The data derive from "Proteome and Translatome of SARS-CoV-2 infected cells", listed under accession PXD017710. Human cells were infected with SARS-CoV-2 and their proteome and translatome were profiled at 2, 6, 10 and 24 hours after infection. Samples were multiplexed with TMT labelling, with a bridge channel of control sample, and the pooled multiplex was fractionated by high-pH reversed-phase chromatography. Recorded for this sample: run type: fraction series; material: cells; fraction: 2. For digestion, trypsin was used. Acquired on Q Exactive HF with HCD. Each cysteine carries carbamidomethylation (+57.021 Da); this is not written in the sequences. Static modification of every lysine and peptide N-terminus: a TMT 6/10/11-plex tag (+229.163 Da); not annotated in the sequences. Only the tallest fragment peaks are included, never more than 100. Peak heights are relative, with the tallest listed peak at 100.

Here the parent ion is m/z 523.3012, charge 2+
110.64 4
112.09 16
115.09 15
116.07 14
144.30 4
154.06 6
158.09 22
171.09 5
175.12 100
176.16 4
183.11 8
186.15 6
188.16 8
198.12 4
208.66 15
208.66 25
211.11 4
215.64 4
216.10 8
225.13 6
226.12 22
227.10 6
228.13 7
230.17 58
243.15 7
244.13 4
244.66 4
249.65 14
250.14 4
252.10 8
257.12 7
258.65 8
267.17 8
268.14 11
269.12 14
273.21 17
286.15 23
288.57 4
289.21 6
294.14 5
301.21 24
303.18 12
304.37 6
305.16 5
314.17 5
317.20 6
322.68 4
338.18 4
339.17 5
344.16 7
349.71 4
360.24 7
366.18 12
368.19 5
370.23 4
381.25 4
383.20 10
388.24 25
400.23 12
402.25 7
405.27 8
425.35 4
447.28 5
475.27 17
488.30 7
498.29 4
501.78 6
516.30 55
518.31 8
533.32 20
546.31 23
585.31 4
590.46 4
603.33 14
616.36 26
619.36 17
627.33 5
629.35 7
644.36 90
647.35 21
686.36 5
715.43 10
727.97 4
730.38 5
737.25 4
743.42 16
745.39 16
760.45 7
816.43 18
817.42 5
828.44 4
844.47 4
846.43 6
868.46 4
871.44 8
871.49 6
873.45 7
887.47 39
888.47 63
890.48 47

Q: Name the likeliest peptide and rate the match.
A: ASQQVQR
How sure: near certain, 99%

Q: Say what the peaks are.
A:
imm. R-NH3	112.09
y1-NH3	158.09
y1	175.12
tag ion	230.17
a1	273.21
y2-NH3	286.15
b1	301.21
y2	303.18
SQQ internal	344.16
a2	360.24
b2-H2O	370.23
b2	388.24
y3	402.25
a3	488.30
b3-H2O	498.29
b3	516.30
a4	616.36
b4-NH3	627.33
b4	644.36
a5	715.43
b5	743.42
y6	745.39
b6	871.49

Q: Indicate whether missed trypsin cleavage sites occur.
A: Zero.

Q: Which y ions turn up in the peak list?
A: y1, y2, y3 and y6.